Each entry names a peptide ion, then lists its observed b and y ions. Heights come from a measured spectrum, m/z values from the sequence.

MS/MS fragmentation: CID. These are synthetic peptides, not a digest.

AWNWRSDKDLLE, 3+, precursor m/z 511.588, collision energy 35
148.06;5.0 "y1"
258.12;15.0 "b2"
261.14;3.0 "y2"
357.68;6.0 "b5++"
372.17;2.0 "b3"
401.19;2.0 "b6++"
410.21;1.0 "y7++"
458.71;1.0 "b7++"
488.26;8.0 "y8++"
489.26;8.0 "y4"
580.27;2.0 "b9++"
581.30;14.0 "y9++"
636.81;8.0 "b10++"
638.32;100.0 "y10++"
693.35;44.0 "b11++"
714.35;2.0 "b5"
731.36;8.0 "y11++"
819.41;2.0 "y7"

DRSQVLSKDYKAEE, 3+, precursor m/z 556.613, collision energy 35
244.12;6.1 "b4++"
272.14;4.1 "b2"
277.10;4.1 "y2"
293.65;4.1 "b5++"
348.14;4.1 "y3"
350.19;6.1 "b6++"
359.17;4.1 "b3"
377.67;12.2 "y6++"
393.71;6.1 "b7++"
441.71;22.4 "y7++"
457.76;10.2 "b8++"
476.24;16.3 "y4"
485.23;26.5 "y8++"
487.23;40.8 "b4"
515.27;65.3 "b9++"
541.77;20.4 "y9++"
586.29;100.0 "b5"
591.31;4.1 "y10++"
596.80;18.4 "b10++"
639.30;44.9 "y5"
655.34;6.1 "y11++"
660.85;67.4 "b11++"
696.37;65.3 "b12++"
698.85;6.1 "y12++"
699.38;85.7 "b6"
754.33;73.5 "y6"
760.89;30.6 "b13++"
786.41;46.9 "b7"
882.42;16.3 "y7"
914.51;6.1 "b8"
969.45;34.7 "y8"
1029.53;4.1 "b9"
1082.54;4.1 "y9"

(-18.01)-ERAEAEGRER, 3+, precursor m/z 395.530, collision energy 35
175.12;15.0 "y1"
230.63;2.0 "y3++"
259.15;100.0 "y4++"
268.14;6.0 "b2"
304.16;2.0 "y2"
323.67;1.0 "y5++"
339.18;4.0 "b3"
359.19;33.0 "y6++"
423.71;5.0 "y7++"
441.21;10.0 "b8++"
459.23;23.0 "y8++"
460.26;5.0 "y3"
468.22;13.0 "b4"
505.74;26.0 "b9++"
517.28;1.0 "y4"
539.26;10.0 "b5"
668.30;26.0 "b6"

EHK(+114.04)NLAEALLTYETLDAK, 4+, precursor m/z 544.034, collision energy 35
218.15;30.0 "y2"
246.13;2.0 "b5+++"
269.81;2.0 "b6+++"
274.16;7.0 "y5++"
312.15;2.0 "b4++"
312.82;1.0 "b7+++"
333.18;27.0 "y3"
338.68;10.0 "y6++"
368.69;11.0 "b5++"
374.20;8.0 "b9+++"
404.21;24.0 "b6++"
411.89;14.0 "b10+++"
420.21;59.0 "y7++"
445.57;29.0 "b11+++"
446.26;74.0 "y4"
468.73;10.0 "b7++"
470.73;38.0 "y8++"
499.93;16.0 "b12+++"
504.25;10.0 "b8++"
509.25;10.0 "b3"
527.28;37.0 "y9++"
547.31;4.0 "y5"
560.79;84.0 "b9++"
576.62;46.0 "b14+++"
583.82;4.0 "y10++"
614.32;14.0 "b15+++"
617.33;100.0 "b10++"
619.34;12.0 "y11++"
623.29;11.0 "b4"
636.34;12.0 "y16+++"
652.66;19.0 "b16+++"
667.86;99.0 "b11++"
676.35;95.0 "y6"
682.03;6.0 "y17+++"
683.86;9.0 "y12++"
719.38;2.0 "y13++"
736.37;4.0 "b5"
749.39;70.0 "b12++"
775.92;1.0 "y14++"
807.41;4.0 "b6"
813.91;36.0 "b13++"
839.41;26.0 "y7"
864.43;11.0 "b14++"
936.45;1.0 "b7"
940.46;8.0 "y8"
954.01;1.0 "y16++"

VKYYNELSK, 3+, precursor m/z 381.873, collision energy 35
147.11;22.0 "y1"
174.12;3.0 "y3++"
228.17;11.0 "b2"
234.14;48.0 "y2"
238.64;2.0 "y4++"
277.65;6.0 "b4++"
295.66;9.0 "y5++"
334.67;19.0 "b5++"
347.23;100.0 "y3"
391.23;10.0 "b3"
399.20;34.0 "b6++"
455.74;7.0 "b7++"
458.72;41.0 "y7++"
476.27;56.0 "y4"
499.25;4.0 "b8++"
522.77;82.0 "y8++"
554.30;8.0 "b4"
590.31;12.0 "y5"
668.34;3.0 "b5"
753.38;1.0 "y6"
797.38;9.0 "b6"
916.44;2.0 "y7"

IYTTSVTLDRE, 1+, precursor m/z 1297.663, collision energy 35
419.19;4.0 "y3"
479.25;2.0 "b4"
532.27;7.0 "y4"
566.28;1.0 "b5"
633.32;12.0 "y5"
665.35;4.0 "b6"
732.39;14.0 "y6"
766.40;4.0 "b7"
819.42;20.0 "y7"
879.48;4.0 "b8"
920.47;15.0 "y8"
994.51;5.0 "b9"
1021.52;19.0 "y9"
1150.61;100.0 "b10"
1184.58;6.0 "y10"

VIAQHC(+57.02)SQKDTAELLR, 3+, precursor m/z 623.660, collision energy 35
213.16;4.0 "b2"
284.20;1.0 "b3"
401.29;3.0 "y3"
412.26;2.0 "b4"
473.27;2.0 "y8++"
526.77;2.0 "b9++"
530.33;6.0 "y4"
537.30;1.0 "y9++"
549.31;3.0 "b5"
580.82;4.0 "y10++"
584.28;11.0 "b10++"
601.37;8.0 "y5"
660.83;11.0 "y11++"
670.32;1.0 "b12++"
702.41;9.0 "y6"
709.35;1.0 "b6"
729.36;24.0 "y12++"
734.85;2.0 "b13++"
791.39;2.0 "b14++"
793.39;7.0 "y13++"
817.44;13.0 "y7"
828.91;100.0 "y14++"
885.45;5.0 "y15++"
924.44;4.0 "b8"
945.54;2.0 "y8"

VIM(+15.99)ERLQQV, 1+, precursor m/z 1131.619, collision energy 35
360.20;2.0 "b3"
489.24;1.0 "b4"
643.39;100.0 "y5"
645.34;17.0 "b5"
758.42;6.0 "b6"
772.43;32.0 "y6"
886.48;18.0 "b7"
919.47;4.0 "y7"
1014.54;45.0 "b8"
1032.55;88.0 "y8"

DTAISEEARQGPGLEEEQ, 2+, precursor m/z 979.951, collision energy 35
401.20;3.0 "b4"
405.16;4.0 "y3"
488.24;2.0 "b5"
534.20;14.0 "y4"
617.28;2.0 "b6"
647.29;5.0 "y5"
656.81;2.0 "b13++"
704.31;3.0 "y6"
713.35;4.0 "b14++"
746.32;6.0 "b7"
777.87;5.0 "b15++"
779.85;11.0 "y14++"
801.36;78.0 "y7"
817.36;15.0 "b8"
836.39;8.0 "y15++"
842.39;5.0 "b16++"
858.38;91.0 "y8"
871.91;3.0 "y16++"
906.92;37.0 "b17++"
922.44;4.0 "y17++"
973.46;8.0 "b9"
986.44;3.0 "y9"
1101.52;100.0 "b10"
1142.54;36.0 "y10"
1158.54;88.0 "b11"
1213.58;20.0 "y11"
1255.59;2.0 "b12"
1312.61;8.0 "b13"
1342.62;11.0 "y12"
1425.70;63.0 "b14"
1471.67;5.0 "y13"
1554.74;31.0 "b15"
1558.70;16.0 "y14"
1683.78;12.0 "b16"
1812.82;3.0 "b17"